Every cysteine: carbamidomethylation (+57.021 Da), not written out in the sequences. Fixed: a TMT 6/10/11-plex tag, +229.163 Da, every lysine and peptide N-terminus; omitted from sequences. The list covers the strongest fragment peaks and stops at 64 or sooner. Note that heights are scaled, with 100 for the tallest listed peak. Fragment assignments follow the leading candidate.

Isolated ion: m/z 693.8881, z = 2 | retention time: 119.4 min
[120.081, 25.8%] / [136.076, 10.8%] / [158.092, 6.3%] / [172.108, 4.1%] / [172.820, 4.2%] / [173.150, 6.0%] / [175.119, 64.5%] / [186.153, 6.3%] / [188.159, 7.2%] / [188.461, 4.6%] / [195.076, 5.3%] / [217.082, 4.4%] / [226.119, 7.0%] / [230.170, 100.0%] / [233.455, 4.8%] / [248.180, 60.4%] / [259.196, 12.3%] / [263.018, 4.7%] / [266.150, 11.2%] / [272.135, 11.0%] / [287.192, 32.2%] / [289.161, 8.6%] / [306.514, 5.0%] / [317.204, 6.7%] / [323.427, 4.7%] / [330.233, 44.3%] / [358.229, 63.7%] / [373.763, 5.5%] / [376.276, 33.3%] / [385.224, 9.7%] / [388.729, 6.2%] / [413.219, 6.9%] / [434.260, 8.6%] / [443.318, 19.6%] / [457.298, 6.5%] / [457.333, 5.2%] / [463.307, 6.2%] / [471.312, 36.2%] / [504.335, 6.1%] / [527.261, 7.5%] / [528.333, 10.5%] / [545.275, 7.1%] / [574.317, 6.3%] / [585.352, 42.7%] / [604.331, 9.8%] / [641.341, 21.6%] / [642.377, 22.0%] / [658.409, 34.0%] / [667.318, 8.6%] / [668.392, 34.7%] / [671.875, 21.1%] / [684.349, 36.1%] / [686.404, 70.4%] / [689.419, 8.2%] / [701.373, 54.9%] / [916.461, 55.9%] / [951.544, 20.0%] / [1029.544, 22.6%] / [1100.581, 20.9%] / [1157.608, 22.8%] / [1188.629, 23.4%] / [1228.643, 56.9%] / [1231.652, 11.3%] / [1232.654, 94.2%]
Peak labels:
m/z 120.081: Imm-F
m/z 158.092: y1-NH3
m/z 175.119: y1
m/z 230.170: cleaved tag
m/z 259.196: a1
m/z 266.150: PPA internal
m/z 272.135: y2-NH3
m/z 287.192: b1
m/z 289.161: y2
m/z 330.233: a2
m/z 358.229: b2
m/z 413.219: PPAF internal
m/z 443.318: a3
m/z 471.312: b3
m/z 527.261: PPAFN internal
m/z 528.333: b4
m/z 585.352: b5
m/z 658.409: a6
m/z 668.392: b6-H2O
m/z 684.349: y6-NH3
m/z 686.404: b6
m/z 701.373: y6
m/z 916.461: y9
m/z 951.544: b9
m/z 1029.544: y10
m/z 1100.581: y11
Shortlist: {"GAIGGTPPAFNR": "99%"}
Source protein: Non-POU domain-containing octamer-binding protein (NONO, Q15233)
Specificity: one end was not made by the enzyme
Residues the ladder does not order: P7-A9

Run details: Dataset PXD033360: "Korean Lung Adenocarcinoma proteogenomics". Organism: Homo sapiens. Recorded for this sample: material: lung tissue; clinical group: never-smoker lung adenocarcinoma without EGFR or ALK alteration; extract: tryptic peptides, high-pH reversed-phase fraction, global proteome; fraction: 24. Proteins were digested with trypsin. Run on Q Exactive, fragmented with HCD.